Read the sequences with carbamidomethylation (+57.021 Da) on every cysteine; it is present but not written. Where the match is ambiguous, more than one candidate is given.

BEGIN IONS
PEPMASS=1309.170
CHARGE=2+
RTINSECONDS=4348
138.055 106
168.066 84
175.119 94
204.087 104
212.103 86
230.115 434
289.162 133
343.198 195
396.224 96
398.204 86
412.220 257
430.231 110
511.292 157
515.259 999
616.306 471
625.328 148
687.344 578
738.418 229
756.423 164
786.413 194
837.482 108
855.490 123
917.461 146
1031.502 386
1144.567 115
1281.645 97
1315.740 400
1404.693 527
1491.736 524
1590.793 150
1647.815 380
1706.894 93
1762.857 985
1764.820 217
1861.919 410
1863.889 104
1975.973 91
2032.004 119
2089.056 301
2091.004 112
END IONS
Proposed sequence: TQLSVGGLVN[Deamidated]GVSPYINMVATPENR
Chance of being right: 0.99
Chemical formula: C113H185N31O38S
Explained intensity: 84%
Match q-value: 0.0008
Protein: chitinase (chia.1, Q7ZVF1)
Organism: Danio rerio
Observed mass: 2616.325 Da
Residues whose order the peaks leave open: T1-Q2, G7-L8, P14-Y15, P22-E23
Annotation:
515.259 y4
1762.857 y16
687.344 y6
1404.693 y12
1491.736 y13
616.306 y5
230.115 b2
1861.919 y17
1031.502 y9
1647.815 y15
2089.056 y20
412.220 b4-H2O
738.418 b8-H2O
343.198 b3
786.413 y7
756.423 b8
511.292 b5-H2O
1590.793 y14
625.328 b7-H2O
917.461 y8
289.162 y2
855.490 b9
2032.004 y19
1144.567 y10
430.231 b4
837.482 b9-H2O
175.119 y1
212.103 b2-H2O

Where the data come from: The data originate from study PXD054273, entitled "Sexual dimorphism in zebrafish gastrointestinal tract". Material from Danio rerio was analysed. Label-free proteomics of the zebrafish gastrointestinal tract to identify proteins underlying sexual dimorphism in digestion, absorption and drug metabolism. Protein cleavage by trypsin. Which instrument and fragmentation? Q Exactive HF and HCD.